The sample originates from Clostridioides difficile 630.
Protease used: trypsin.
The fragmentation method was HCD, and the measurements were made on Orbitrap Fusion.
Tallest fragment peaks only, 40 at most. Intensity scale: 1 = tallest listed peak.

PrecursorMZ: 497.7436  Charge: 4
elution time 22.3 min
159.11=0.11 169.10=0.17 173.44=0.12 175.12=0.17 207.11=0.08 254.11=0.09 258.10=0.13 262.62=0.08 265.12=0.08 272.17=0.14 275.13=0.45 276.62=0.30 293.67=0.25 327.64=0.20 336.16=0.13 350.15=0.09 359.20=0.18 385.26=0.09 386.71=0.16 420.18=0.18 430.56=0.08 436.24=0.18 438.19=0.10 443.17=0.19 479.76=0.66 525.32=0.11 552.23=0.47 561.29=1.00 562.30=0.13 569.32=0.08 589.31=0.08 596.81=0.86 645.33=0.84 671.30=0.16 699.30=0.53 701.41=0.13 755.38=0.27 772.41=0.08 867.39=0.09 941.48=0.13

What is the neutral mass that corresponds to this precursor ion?
The calculation (m/z − 1.00728) × 4 returns 1986.945 Da.

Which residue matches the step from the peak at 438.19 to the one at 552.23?
The distance between the peaks is 114.04, which fits the residue mass of asparagine (N), 114.04.

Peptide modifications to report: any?
No modifications to list.

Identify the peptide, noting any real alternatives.
1. HHYNFPAYSVGEARPSR 0.99

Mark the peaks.
- y10^2+, 561.29
- y11^2+, 596.81
- y12^2+, 645.33
- y9^2+, 479.76
- b5, 699.30
- b4, 552.23
- b2, 275.13
- b4^2+, 276.62
- y7-NH3, 755.38
- y5^2+, 293.67
- y8^2+, 436.24
- b3-H2O, 420.18
- y3, 359.20
- y1, 175.12
- PA internal, 169.10
- y7^2+, 386.71
- a5, 671.30
- y9-NH3, 941.48
- b3, 438.19
- b5^2+, 350.15
- b7, 867.39
- y7, 772.41
- y12^3+, 430.56
- y5-NH3, 569.32

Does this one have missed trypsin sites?
None.

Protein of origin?
Polyribonucleotide nucleotidyltransferase (pnp, Q18BI4), residues 380 to 396.